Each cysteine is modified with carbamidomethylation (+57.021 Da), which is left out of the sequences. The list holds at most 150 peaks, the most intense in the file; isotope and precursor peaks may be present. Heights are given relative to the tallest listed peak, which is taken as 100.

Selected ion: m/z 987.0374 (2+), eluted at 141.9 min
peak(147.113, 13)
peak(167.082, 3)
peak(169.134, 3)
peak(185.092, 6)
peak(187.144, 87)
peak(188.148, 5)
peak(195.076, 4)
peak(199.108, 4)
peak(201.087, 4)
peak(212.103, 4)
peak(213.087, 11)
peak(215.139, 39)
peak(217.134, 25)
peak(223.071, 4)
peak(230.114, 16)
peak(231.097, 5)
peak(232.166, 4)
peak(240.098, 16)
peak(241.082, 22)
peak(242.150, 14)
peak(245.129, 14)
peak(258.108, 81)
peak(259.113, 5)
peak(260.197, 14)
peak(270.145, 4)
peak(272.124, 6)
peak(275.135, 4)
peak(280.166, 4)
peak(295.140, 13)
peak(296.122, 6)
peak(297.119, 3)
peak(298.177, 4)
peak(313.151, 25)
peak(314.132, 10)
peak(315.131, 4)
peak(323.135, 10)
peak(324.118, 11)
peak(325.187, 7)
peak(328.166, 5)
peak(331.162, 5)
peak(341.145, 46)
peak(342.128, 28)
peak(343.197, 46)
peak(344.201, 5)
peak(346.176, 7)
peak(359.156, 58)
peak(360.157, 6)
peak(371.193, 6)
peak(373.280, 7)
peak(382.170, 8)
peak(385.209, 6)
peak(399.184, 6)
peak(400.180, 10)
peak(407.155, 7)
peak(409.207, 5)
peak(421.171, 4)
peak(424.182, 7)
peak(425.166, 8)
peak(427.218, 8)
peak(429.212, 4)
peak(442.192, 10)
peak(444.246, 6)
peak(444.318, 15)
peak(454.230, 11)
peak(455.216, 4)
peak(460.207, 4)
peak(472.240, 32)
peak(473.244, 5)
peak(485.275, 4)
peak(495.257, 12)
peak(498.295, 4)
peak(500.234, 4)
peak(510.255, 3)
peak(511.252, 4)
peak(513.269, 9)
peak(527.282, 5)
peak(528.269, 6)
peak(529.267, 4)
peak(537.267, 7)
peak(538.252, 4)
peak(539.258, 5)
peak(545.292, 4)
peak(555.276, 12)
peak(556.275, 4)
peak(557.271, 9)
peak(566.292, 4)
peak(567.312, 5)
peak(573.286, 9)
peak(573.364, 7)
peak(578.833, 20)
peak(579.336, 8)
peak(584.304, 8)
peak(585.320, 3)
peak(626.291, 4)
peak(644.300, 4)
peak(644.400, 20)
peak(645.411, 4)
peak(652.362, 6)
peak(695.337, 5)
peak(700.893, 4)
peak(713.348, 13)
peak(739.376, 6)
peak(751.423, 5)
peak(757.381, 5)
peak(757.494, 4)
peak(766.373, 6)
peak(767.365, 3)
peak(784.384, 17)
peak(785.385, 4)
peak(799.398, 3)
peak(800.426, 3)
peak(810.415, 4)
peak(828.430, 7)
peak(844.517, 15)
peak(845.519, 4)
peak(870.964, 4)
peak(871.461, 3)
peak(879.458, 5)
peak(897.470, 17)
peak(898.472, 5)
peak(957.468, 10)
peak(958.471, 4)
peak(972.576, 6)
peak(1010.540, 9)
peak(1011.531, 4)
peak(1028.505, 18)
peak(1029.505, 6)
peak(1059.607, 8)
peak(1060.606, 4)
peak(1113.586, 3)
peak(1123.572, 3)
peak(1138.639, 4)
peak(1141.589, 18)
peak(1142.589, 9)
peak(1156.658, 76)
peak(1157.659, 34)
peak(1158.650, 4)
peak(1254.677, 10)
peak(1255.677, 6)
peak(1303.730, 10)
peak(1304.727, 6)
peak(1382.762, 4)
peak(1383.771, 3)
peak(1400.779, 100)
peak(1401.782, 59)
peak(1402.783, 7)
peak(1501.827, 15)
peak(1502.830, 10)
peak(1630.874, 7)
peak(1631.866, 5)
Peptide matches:
1. TIQETPFPSQSIAEALIK [confident]
Modified residues: none
Elemental formula: C89H145N21O29
Monoisotopic mass: 1972.0517 Da
Share of listed intensity explained: 71%
Source protein: Vitellogenin-2 (vit-2, P05690)
Position in protein: 425-442
Organism: Caenorhabditis elegans
Annotated peaks:
| m/z | ion |
|---|---|
| 1400.779 | y13 |
| 187.144 | a2 |
| 258.108 | int(QE) |
| 1156.658 | y11 |
| 1401.782 | y13 isotope |
| 359.156 | int(QET) |
| 341.145 | int(QET-H2O) |
| 343.197 | b3 |
| 215.139 | b2 |
| 1157.659 | y11 isotope |
| 472.240 | b4 |
| 313.151 | int(PSQ) |
| 217.134 | int(PF-CO) |
| 644.400 | y6 |
| 578.833 | y11++ |
| 240.098 | int(QE-H2O) |
| 230.114 | int(QE-CO) |
| 444.318 | y4 |
| 844.517 | y8 |
| 1501.827 | y14 |
| 242.150 | int(IQ) |
| 260.197 | y2 |
| 245.129 | int(PF) |
| 295.140 | int(PSQ-H2O) |
| 147.113 | y1 |
| 555.276 | b5-H2O |
| 213.087 | int(ET-H2O) |
| 454.230 | b4-H2O |
| 1502.830 | y14 isotope |
| 400.180 | int(PSQS) |
| 1303.730 | y12 |
| 513.269 | int(PSQSI) |
| 557.271 | int(PFPSQ) |
| 573.286 | b5 |
| 1059.607 | y10 |
| 584.304 | int(PSQSIA) |
| 579.336 | y11++ isotope |
| 1402.783 | y13 2nd isotope |
| 373.280 | y3 |
| 573.364 | y5 |
| 325.187 | b3-H2O |
| 1630.874 | y15 |
| 346.176 | int(TPF) |
| 385.209 | int(IAEA) |
| 652.362 | y12++ |
| 972.576 | y9 |
| 360.157 | int(QET) isotope |
| 444.246 | a4 |
| 272.124 | int(AEA) |
| 185.092 | int(PS) |
| 371.193 | int(IQE) |
| 1304.727 | y12 isotope |
| 1631.866 | y15 isotope |
| 188.148 | a2 isotope |
| 259.113 | int(QE) isotope |
| 344.201 | b3 isotope |
| 473.244 | b4 isotope |
| 328.166 | int(TPF-H2O) |
| 751.423 | y14++ |
| 231.097 | int(ET) |
| 644.300 | int(PFPSQS) |
| 199.108 | int(TP) |
| 1138.639 | y11-H2O |
| 201.087 | int(AE) |
| 429.212 | int(PFPS) |
| 845.519 | y8 isotope |
| 545.292 | a5 |
| 556.275 | b5-H2O isotope |
| 700.893 | y13++ |
| 870.964 | y16-H2O++ |
| 1382.762 | y13-H2O |
| 455.216 | b4-NH3 |
| 1060.606 | y10 isotope |
| 871.461 | y16-H2O++ isotope |
| 799.398 | b7-H2O |
| 1383.771 | y13-H2O isotope |
| 167.082 | int(PS-H2O) |

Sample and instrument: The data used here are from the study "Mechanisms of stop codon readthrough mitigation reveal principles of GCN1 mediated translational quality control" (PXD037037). The study covers Caenorhabditis elegans and Homo sapiens. The digesting enzyme was trypsin. Mass spectrometer Q Exactive HF, fragmentation HCD.